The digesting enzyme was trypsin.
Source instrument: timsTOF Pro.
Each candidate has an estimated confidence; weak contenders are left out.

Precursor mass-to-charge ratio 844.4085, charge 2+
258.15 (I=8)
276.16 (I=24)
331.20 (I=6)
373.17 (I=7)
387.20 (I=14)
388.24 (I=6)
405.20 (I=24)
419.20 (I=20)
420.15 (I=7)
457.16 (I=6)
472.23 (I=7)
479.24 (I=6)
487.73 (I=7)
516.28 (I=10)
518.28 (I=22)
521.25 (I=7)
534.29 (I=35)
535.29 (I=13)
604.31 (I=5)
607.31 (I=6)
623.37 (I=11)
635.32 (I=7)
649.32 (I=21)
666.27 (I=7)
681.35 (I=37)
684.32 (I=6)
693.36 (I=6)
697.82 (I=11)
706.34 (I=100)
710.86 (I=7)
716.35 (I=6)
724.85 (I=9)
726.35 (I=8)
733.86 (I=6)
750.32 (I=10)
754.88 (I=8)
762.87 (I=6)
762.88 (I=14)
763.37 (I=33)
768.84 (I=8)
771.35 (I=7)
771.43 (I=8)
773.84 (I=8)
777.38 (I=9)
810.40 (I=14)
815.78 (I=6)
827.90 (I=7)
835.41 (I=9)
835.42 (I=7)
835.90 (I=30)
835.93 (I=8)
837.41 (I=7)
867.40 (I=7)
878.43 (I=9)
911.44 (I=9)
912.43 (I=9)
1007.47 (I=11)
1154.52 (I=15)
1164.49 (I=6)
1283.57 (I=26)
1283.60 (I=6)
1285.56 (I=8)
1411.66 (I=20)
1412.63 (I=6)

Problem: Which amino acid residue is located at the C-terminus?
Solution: It is lysine (K).

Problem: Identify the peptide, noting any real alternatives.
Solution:
* YLKEDQTEYLEEK 99%

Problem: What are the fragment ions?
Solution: 258.15 [y2-H2O], 276.16 [y2], 405.20 [y3], 516.28 [b4-H2O], 518.28 [y4], 534.29 [b4], 649.32 [b5], 681.35 [y5], 697.82 [b11-H2O²⁺], 706.34 [y11²⁺], 762.87 [y12²⁺], 771.35 [b12²⁺], 777.38 [b6], 810.40 [y6], 835.41 [p-H2O²⁺], 835.90 [p-NH3²⁺], 878.43 [b7], 911.44 [y7], 912.43 [y7+i], 1007.47 [b8], 1154.52 [y9], 1283.57 [y10], 1283.60 [b10], 1411.66 [y11]

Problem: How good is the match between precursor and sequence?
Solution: Theoretical m/z 844.4067; mass error +2.1 ppm.

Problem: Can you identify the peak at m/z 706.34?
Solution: m/z 706.34 corresponds to y11²⁺, i.e. the last 11 residues (KEDQTEYLEEK), charge 2+.

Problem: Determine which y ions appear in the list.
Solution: y2, y3, y4, y5, y6, y7, y9, y10, y11 and y12.